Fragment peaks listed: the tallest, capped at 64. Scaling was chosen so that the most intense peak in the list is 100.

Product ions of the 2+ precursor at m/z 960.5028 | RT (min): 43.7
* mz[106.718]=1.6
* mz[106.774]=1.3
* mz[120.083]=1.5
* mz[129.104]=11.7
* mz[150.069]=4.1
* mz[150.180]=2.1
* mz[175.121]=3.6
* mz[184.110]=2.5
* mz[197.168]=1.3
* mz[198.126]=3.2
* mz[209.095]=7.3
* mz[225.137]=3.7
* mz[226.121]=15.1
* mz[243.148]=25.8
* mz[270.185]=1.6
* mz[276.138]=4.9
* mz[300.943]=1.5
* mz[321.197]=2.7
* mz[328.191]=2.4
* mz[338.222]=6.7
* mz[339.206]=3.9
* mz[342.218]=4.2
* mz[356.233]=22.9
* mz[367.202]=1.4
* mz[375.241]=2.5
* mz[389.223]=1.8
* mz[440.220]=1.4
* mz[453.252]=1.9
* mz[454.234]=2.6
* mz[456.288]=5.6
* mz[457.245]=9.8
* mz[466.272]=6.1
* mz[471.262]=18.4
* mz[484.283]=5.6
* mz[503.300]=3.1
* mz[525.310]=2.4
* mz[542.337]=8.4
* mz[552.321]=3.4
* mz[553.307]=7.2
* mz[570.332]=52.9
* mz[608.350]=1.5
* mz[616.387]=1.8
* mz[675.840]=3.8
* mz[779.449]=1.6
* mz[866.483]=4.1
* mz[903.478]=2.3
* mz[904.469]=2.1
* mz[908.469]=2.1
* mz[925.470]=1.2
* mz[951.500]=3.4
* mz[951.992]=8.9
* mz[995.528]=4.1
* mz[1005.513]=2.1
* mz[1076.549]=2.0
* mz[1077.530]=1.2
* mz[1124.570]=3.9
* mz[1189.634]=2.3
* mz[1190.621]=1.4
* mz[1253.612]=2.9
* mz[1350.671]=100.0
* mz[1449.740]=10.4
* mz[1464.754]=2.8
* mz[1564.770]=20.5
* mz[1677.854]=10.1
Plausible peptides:
  NKIDVPEEESYIQTVR (0.99)
PTMs: none
Chemical formula: C83H134N22O30
Calculated mass: 1918.9636 Da
Mass error: +14.3 ppm
Explained intensity: 79%
Backbone bonds with an ion: 14 of 15
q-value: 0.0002
Protein's organism: Carnobacterium maltaromaticum
Measured neutral mass: 1918.991 Da
Peak identities: {"175.12": "y1", "225.14": "b2-H2O", "226.12": "b2-NH3", "243.15": "b2", "328.19": "int IDV", "338.22": "b3-H2O", "339.21": "b3-NH3", "356.23": "b3", "375.24": "y3", "453.25": "b4-H2O", "454.23": "b4-NH3", "456.29": "int KIDV", "471.26": "b4", "503.30": "y4", "542.34": "a5", "552.32": "b5-H2O", "553.31": "b5-NH3", "570.33": "b5", "616.39": "y5", "675.84": "y11^2+", "779.45": "y6", "866.48": "y7", "903.48": "y15^2+", "925.47": "b8", "951.50": "p-H2O^2+", "951.99": "p-NH3^2+", "995.53": "y8", "1124.57": "y9", "1253.61": "y10", "1350.67": "y11", "1449.74": "y12", "1564.77": "y13", "1677.85": "y14"}

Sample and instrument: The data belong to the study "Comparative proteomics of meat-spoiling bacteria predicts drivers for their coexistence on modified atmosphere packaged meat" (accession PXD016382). The sample: material: bacterial cells; medium: meat simulation medium; time: exponential growth phase. enzyme=trypsin. Peptides were fragmented with HCD and the spectra were recorded on Q Exactive HF-X.